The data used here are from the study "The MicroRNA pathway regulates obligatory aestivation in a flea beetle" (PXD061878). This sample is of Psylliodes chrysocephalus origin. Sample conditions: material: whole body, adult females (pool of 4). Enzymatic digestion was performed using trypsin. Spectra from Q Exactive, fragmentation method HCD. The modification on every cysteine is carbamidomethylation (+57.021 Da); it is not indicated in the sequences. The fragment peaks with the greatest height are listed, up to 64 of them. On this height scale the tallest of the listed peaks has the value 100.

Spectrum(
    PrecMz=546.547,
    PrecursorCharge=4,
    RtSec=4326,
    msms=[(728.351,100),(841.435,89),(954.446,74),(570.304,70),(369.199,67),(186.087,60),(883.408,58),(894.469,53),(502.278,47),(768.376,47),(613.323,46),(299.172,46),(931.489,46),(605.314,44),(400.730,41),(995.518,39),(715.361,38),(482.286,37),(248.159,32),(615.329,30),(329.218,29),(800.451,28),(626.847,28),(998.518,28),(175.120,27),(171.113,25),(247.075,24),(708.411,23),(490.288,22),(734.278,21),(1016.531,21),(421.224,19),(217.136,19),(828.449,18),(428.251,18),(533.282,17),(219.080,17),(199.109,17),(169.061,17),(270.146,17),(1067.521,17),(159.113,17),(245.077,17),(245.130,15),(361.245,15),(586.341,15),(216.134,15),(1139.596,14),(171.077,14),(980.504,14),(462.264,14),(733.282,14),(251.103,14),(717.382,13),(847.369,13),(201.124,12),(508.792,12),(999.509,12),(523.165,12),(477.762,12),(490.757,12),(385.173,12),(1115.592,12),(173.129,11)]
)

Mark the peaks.
175.120 [y1+], 369.199 [y3+], 482.286 [y4+], 613.323 [y5+], 728.351 [y6+], 841.435 [y7+], 421.224 [y7++], 477.762 [y8++], 1139.596 [y10+], 570.304 [y10++], 626.847 [y11++], 533.282 [y14+++], 800.451 [b7+], 400.730 [b7++], 931.489 [b8+], 615.329 [b11++], 299.172 [internal IGQ]

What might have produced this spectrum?
KKEISVDMIGQILDMLGHR, probability 0.99

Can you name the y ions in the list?
y1, y3, y4, y5, y6, y7, y8, y10, y11 and y14.